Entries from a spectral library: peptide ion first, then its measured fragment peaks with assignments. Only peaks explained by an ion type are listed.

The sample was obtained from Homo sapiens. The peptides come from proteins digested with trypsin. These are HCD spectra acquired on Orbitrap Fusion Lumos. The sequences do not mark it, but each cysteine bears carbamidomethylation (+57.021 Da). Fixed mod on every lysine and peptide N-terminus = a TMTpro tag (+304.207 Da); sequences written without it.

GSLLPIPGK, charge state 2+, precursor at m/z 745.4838
305.2139   47 tag ion
362.2355   42 b1
421.2733   17 a2
449.2682   113 b2
451.3199   127 y1
508.3409   30 y2
534.3572   66 a3
544.3414   26 b3-H2O
562.3521   322 b3
605.3942   1000 y3
647.4409   76 a4
675.4360   615 b4
718.4777   34 y4
772.4892   73 b5
815.5311   378 y5
857.5782   86 a6
885.5727   306 b6
928.6155   58 y6
1041.6990   15 y7
Assignment confidence: near certain, 99%

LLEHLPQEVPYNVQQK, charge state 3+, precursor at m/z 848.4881
110.0712   174 H immonium
198.1233   58 internal PQ-CO
226.1182   385 internal PQ
233.1279   63 internal PY-CO
261.1231   65 internal PY
305.2133   62 tag ion
355.1609   598 internal PQE
375.1656   167 internal PYN
399.2456   535 b4++
418.2983   175 b1
451.3197   448 y1
454.2291   372 internal PQEV
455.7870   219 b5++
474.2337   105 internal VPYN
531.3835   66 b2
568.3431   206 b7++
579.3783   377 y2
590.8356   216 y7++
632.8638   429 b8++
640.3694   55 y8++
660.4247   596 b3
682.3988   159 b9++
682.9003   252 b9++ isotope
690.4116   121 y3-NH3
707.4363   411 y3
769.4881   241 a4
797.4836   931 b4
806.5057   145 y4
869.4797   65 b12++
882.5724   173 a5
910.5677   936 b5
920.5484   138 y5
1163.6377   137 y7-NH3
1180.6625   1000 y7
1264.7208   152 b8
1279.7286   59 y8
1280.7347   74 y8 isotope
1363.7910   139 b9
1364.7921   155 b9 isotope
1633.8953   58 y11
1634.8848   64 y11 isotope
Assignment confidence: near certain, 99%

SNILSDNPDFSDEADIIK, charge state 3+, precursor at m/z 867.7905
120.0806   162 F immonium
185.0917   41 internal PD-CO
203.0656   52 internal SD
212.1024   43 internal NP
213.0864   206 internal PD
245.0765   48 internal DE
298.1027   42 internal DEA-H2O
305.2139   86 tag ion
316.1136   57 internal DEA
317.1088   53 internal SDN
327.1295   48 internal DNP
332.1086   46 internal SDE
360.1548   69 internal PDF
392.2462   52 b1
431.1404   46 internal DEAD
447.1871   54 internal PDFS
451.3199   1000 y1
506.2892   143 b2
562.2137   88 internal PDFSD
564.4040   977 y2
591.3780   109 a3
619.3733   457 b3
677.4880   226 y3
691.2568   38 internal PDFSDE
732.4575   515 b4
792.5150   214 y4
819.4890   140 b5
863.5511   129 y5
934.5163   289 b6
1020.5653   42 a7
1021.5671   43 a7 isotope
1030.5496   39 b7-H2O
1031.5382   55 b7-NH3
1048.5591   550 b7
1107.6211   53 y7
1194.6534   54 y8
1195.6559   67 y8 isotope
1260.6400   98 b9
1407.7037   37 b10
Assignment confidence: near certain, 99%